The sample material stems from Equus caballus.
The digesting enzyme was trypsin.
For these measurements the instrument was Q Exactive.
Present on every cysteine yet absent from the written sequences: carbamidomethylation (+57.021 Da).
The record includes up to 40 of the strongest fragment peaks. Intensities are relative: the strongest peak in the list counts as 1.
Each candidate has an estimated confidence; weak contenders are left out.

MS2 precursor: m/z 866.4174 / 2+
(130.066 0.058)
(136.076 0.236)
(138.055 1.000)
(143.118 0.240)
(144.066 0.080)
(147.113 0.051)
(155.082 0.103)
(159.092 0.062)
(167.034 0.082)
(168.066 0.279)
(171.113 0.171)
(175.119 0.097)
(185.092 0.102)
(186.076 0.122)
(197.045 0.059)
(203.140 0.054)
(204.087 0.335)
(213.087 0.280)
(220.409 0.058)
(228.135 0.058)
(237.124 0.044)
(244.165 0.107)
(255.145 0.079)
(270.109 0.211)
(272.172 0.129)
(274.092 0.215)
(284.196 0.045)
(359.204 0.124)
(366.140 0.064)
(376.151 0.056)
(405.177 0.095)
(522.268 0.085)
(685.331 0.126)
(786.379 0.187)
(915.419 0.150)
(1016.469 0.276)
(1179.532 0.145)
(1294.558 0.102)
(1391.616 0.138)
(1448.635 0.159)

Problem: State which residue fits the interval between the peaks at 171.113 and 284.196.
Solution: Peak-to-peak difference 113.083; matches leucine or isoleucine (L/I), residue mass 113.084.

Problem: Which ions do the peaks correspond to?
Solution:
imm(Y)	136.076
a2	143.118
int. GP	155.082
b2	171.113
y1	175.119
int. SP	185.092
int. PD	213.087
y2-NH3	255.145
int. GPD	270.109
y2	272.172
b3	284.196
y3	359.204
int. PDY	376.151
y4	522.268
y5	685.331
y6	786.379
y7	915.419
y8	1016.469
y9	1179.532
y10	1294.558
y11	1391.616
y12	1448.635

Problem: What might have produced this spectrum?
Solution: {"GLLGPDYTETYYSPR": "99%"}

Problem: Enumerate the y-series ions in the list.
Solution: y1, y2, y3, y4, y5, y6, y7, y8, y9, y10, y11 and y12.

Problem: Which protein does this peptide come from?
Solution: ADAM like decysin 1 (ADAMDEC1, A0A3Q2HGK3), residues 96 to 110.

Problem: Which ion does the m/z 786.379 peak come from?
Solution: The signal at m/z 786.379 is annotated y6: the last 6 residues (TYYSPR), charge 1+.